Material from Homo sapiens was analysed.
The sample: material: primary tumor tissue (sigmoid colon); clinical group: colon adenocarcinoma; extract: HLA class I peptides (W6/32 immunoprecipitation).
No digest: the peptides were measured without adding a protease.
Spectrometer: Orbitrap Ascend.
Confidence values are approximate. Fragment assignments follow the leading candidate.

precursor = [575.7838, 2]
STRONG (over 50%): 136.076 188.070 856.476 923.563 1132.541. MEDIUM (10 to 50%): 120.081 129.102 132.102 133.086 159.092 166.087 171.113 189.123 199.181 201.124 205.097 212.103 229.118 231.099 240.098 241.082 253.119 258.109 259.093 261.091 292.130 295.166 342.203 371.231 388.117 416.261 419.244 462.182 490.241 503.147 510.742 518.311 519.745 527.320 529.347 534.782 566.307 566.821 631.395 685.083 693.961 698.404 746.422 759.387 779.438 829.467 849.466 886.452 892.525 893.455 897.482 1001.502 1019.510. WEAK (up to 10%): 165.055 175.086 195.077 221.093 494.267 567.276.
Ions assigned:
y1 132.102
b2-H2O 240.098
b2-NH3 241.082
b2 258.109
b3-NH3 388.117
y3 419.244
b4-NH3 503.147
y4 518.311
y5 631.395
y6 746.422
y7 893.455
Rank 1: QEM(ox)DLVRML [very high, 99%]
Elemental formula: C47H83N13O16S2; Share of listed intensity explained: 15%; Protein's organism: Homo sapiens